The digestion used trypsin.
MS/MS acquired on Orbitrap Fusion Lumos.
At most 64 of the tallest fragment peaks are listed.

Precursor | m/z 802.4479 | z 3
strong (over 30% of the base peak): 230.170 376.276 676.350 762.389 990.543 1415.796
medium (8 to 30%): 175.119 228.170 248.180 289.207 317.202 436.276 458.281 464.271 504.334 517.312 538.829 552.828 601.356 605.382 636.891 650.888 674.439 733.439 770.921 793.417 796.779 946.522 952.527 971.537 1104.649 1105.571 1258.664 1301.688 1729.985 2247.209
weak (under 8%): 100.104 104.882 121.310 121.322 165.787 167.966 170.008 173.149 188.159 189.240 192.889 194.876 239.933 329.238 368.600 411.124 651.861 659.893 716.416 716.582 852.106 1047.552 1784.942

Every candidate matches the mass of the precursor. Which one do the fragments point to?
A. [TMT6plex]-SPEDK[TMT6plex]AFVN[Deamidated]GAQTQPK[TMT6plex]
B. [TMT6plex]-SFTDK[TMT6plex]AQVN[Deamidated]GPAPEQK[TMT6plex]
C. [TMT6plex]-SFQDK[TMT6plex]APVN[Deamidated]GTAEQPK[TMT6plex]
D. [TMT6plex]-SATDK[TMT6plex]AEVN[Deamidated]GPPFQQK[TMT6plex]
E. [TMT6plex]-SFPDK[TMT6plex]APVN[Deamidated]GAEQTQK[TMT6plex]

E. Counting the matched b and y ions gives 2 for A, 5 for B, 4 for C, 3 for D and 18 for E.

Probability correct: 99%
Annotated peaks:
230.170 → intact tag
289.207 → a1
317.202 → b1
376.276 → y1
436.276 → a2
464.271 → b2
504.334 → y2
517.312 → b5^2
552.828 → b6^2
601.356 → b7^2
605.382 → y3
650.888 → b8^2
676.350 → b4
716.416 → y4-NH3
733.439 → y4
796.779 → parent-NH3^3
971.537 → y14^2
990.543 → y7
1104.649 → b6
1105.571 → y8
1301.688 → y10
1415.796 → b9
1729.985 → y12